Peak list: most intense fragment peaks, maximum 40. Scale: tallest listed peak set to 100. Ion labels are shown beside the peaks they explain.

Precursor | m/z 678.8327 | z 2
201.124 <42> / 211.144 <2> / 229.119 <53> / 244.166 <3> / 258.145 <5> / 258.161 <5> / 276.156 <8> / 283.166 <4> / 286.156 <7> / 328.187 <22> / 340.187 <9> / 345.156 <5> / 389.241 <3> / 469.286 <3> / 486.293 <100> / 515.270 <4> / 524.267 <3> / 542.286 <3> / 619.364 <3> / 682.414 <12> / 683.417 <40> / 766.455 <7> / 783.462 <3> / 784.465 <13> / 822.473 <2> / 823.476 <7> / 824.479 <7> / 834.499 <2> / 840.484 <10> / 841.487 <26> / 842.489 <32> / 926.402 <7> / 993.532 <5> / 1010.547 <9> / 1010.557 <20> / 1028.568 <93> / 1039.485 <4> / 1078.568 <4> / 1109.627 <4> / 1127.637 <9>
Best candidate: no reliable match
Observed mass: 1355.651 Da

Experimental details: Species sampled: Saccharomyces cerevisiae. Conditions of this sample: material: affinity pull-down eluate. The sample was digested using trypsin. The instrument used was Orbitrap Fusion Lumos. The peak lists were processed by MaxQuant, which moves fragments of known charge to their 1+ m/z.